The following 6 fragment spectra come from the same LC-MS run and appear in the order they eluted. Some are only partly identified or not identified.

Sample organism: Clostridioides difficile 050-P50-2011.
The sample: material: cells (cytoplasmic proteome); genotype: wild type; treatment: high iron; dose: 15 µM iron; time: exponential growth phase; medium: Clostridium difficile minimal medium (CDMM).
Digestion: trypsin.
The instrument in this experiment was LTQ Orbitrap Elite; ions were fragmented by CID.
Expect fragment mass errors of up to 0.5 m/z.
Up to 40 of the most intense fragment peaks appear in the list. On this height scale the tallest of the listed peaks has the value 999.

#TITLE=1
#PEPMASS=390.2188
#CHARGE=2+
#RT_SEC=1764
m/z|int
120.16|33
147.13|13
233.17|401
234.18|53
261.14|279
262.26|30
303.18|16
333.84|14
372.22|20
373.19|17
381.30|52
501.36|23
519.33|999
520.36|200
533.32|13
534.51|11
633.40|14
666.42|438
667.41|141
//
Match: IFESGVK, probable
Chemical formula: C36H58N8O11
Calculated monoisotopic mass: 778.4225 Da
Observed mass: 778.423 Da
Order not fixed by the main ion series: E3-V6
Annotation: 120.16 = Imm-F, 147.13 = y1, 233.17 = a2, 261.14 = b2, 381.30 = prec-H2O 2+, 501.36 = y5-H2O, 519.33 = y5, 520.36 = y5 isotope, 633.40 = b6, 666.42 = y6, 667.41 = y6 isotope

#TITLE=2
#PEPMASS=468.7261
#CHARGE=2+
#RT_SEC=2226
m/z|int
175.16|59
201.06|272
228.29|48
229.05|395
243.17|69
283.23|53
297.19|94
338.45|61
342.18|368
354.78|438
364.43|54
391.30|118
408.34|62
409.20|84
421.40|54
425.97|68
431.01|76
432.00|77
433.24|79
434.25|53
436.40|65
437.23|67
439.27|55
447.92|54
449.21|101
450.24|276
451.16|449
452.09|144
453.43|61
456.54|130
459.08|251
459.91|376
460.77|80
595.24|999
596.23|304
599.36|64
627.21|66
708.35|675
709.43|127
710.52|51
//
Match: no reliable match
Observed mass: 935.438 Da

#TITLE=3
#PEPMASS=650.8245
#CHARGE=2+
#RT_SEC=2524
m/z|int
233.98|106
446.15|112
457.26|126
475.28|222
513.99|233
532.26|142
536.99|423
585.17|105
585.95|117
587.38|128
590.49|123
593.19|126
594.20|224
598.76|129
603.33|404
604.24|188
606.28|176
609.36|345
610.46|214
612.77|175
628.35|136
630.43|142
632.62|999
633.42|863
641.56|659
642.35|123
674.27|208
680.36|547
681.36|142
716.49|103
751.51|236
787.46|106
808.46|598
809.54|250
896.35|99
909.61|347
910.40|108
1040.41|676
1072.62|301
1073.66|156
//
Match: EVYTGAAYEGIK, confident
Chemical formula: C59H89N13O20
Calculated monoisotopic mass: 1299.6347 Da
Observed mass: 1299.634 Da
Order not fixed by the main ion series: E1-V2, Y8-K12
Annotation: 475.28 = b4-H2O, 532.26 = b5-H2O, 536.99 = y10 2+, 603.33 = b6-H2O, 604.24 = b6-H2O isotope, 609.36 = y5, 641.56 = prec-H2O 2+, 674.27 = b7-H2O, 680.36 = y6, 681.36 = y6 isotope, 751.51 = y7, 808.46 = y8, 809.54 = y8 isotope, 909.61 = y9, 1072.62 = y10, 1073.66 = y10 isotope

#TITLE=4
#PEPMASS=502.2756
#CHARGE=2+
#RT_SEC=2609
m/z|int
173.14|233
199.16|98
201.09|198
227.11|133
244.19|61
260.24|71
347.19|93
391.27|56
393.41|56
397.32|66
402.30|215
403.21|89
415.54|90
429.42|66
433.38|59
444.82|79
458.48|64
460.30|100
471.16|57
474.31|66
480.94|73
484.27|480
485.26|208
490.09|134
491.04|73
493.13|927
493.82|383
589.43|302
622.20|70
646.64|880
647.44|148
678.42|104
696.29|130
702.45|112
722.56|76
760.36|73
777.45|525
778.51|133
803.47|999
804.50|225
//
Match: TVTIELDGR, likely
Observed mass: 1002.537 Da
Annotation: 173.14 = a2, 201.09 = b2, 347.19 = y3, 397.32 = b4-H2O, 402.30 = y7 2+, 460.30 = y4, 493.13 = prec-H2O 2+, 589.43 = y5, 702.45 = y6, 803.47 = y7, 804.50 = y7 isotope

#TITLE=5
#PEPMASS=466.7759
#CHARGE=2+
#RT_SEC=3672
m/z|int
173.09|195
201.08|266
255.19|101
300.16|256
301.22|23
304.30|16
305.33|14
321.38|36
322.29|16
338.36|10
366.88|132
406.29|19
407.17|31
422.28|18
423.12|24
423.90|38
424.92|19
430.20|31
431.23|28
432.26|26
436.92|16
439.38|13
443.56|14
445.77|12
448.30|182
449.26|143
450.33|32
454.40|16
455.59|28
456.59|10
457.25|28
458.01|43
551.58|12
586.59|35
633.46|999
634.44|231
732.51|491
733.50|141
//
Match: no confident match
Observed mass: 931.537 Da

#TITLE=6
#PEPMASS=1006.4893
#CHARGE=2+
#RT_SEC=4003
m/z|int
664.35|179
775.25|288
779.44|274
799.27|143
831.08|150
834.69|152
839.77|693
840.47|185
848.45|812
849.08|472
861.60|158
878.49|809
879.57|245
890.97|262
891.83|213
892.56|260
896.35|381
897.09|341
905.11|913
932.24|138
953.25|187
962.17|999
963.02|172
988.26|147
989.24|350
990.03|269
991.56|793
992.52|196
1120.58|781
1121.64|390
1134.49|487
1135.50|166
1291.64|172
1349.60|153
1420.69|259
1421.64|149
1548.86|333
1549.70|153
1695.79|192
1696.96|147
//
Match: no peptide assigned
Observed mass: 2010.964 Da